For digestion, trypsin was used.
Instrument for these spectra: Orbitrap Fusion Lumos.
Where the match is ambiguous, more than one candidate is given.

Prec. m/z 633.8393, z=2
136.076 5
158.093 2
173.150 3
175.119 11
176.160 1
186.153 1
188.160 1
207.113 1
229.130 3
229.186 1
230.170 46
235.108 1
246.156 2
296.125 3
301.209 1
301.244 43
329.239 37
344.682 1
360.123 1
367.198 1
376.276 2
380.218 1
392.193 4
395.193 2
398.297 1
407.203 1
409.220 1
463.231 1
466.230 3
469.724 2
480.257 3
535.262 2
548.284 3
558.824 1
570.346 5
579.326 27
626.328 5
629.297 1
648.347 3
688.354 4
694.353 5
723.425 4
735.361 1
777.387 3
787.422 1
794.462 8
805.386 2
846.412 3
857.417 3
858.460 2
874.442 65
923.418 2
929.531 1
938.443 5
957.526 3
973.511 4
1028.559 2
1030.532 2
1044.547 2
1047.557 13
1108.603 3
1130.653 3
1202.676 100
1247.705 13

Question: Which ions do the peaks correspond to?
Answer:
* 175.119 = y1
* 246.156 = y2
* 409.220 = y3
* 480.257 = y4
* 579.326 = y5
* 694.353 = y6
* 938.443 = y8
* 469.724 = y8^2+
* 329.239 = b1
* 688.354 = b4
* 787.422 = b5
* 858.460 = b6
* 158.093 = y1-NH3
* 229.130 = y2-NH3
* 392.193 = y3-NH3
* 463.231 = y4-NH3
* 777.387 = y7-CH4SO
* 874.442 = y8-CH4SO
* 723.425 = b5-CH4SO
* 794.462 = b6-CH4SO
* 957.526 = b7-CH4SO
* 1028.559 = b8-CH4SO
* 301.244 = a1
* 398.297 = a2
* 360.123 = internal PM(+15.99)D
* 136.076 = Imm-Y
* 230.170 = intact tag

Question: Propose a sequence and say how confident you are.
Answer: {"(+229.16)-VPM(+15.99)DVAYAR": "high, 99%"}

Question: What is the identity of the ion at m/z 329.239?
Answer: The peak at m/z 329.239 is the ion b1, which here means the first residue (V), charge 1+.

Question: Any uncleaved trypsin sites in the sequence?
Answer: It has none.

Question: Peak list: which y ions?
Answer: y1, y2, y3, y4, y5, y6 and y8.